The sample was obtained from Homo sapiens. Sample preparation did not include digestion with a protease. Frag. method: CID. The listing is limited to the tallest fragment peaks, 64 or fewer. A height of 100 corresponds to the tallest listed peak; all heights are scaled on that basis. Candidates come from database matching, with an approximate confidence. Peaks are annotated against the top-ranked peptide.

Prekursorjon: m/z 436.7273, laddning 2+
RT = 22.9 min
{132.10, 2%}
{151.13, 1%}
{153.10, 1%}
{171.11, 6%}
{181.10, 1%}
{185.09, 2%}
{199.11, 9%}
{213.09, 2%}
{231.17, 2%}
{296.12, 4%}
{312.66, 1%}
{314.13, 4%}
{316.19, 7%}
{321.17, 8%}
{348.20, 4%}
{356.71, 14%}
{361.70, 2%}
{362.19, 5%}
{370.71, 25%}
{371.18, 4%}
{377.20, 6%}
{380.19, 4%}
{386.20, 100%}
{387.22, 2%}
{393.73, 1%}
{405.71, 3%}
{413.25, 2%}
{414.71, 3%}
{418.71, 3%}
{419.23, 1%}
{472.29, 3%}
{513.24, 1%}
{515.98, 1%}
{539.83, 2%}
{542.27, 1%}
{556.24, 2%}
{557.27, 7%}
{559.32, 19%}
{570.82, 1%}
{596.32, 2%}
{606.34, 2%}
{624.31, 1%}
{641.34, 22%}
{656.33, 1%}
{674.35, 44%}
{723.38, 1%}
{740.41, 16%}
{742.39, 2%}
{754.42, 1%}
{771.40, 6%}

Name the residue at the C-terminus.
Residue: leucine or isoleucine (L/I).

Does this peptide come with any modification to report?
None.

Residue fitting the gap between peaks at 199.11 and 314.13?
They sit 115.02 apart, and that matches aspartate (D) (residue mass 115.03).

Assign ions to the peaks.
132.10 y1, 316.19 y3, 472.29 y4, 559.32 y5, 674.35 y6, 771.40 y7, 386.20 y7²⁺, 199.11 b2, 314.13 b3, 557.27 b5, 371.18 b7²⁺, 656.33 y6-H2O, 377.20 y7-H2O²⁺, 181.10 b2-H2O, 296.12 b3-H2O, 171.11 a2, 185.09 internal PS, 213.09 internal PD

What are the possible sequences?
TPDSRPSL
Conf.: 99%

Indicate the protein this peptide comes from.
Cell division cycle protein 16 homolog (CDC16, Q13042), residues 589 to 596.

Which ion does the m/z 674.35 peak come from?
Ion y6 is the peak at m/z 674.35: the last 6 residues (DSRPSL), charge 1+.

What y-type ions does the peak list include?
y1, y3, y4, y5, y6 and y7.